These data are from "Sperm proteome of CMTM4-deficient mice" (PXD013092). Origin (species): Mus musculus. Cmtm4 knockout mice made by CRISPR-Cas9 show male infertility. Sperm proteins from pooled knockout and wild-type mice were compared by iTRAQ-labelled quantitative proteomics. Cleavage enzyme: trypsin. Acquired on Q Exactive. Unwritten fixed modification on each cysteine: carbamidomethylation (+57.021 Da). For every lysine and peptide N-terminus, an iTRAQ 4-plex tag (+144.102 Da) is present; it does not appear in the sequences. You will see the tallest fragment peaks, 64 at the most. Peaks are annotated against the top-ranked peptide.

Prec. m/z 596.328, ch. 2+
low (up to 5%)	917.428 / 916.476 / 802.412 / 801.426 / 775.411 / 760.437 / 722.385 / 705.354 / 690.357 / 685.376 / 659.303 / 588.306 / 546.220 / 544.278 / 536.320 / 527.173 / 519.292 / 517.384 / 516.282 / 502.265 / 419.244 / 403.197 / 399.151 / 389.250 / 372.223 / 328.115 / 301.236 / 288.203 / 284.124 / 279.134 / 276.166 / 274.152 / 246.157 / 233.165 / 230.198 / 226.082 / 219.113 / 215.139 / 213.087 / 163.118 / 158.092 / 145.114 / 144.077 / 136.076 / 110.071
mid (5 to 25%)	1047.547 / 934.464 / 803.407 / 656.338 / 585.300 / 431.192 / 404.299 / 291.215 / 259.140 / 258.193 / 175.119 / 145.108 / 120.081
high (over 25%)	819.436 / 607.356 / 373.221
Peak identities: y1+ = 175.119, y2+ = 276.166, y3+ = 389.250, y4+ = 536.320, y5+ = 607.356, y6+ = 722.385, y7+ = 819.436, y8+ = 934.464, b1+ = 258.193, b2+ = 373.221, b4+ = 585.300, b5+ = 656.338, b6+ = 803.407, y1-NH3+ = 158.092, y2-NH3+ = 259.140, y3-NH3+ = 372.223, y4-NH3+ = 519.292, y6-NH3+ = 705.354, y7-H2O+ = 801.426, y7-NH3+ = 802.412, y8-NH3+ = 917.428, a1+ = 230.198, a6+ = 775.411, internal DP = 213.087, internal IT = 215.139, internal AF = 219.113, internal PDA = 284.124, internal DPD = 328.115, internal DPDA = 399.151, internal PDAF = 431.192, internal PDAFI = 544.278, imm. F = 120.081, whole tag = 145.108
Best hit: IDPDAFITR
Probability: 0.99
Chemical formula: C51[13C]3H86N13[15N]O16 | Matched intensity: 80% | Bond coverage: 8 of 8 | Protein: Stalled ribosome sensor GCN1 (Gcn1, E9PVA8) | Position in protein: 696-704 | Taxon: Mus musculus | Precursor neutral mass: 1190.641 Da | Residues whose order the peaks leave open: none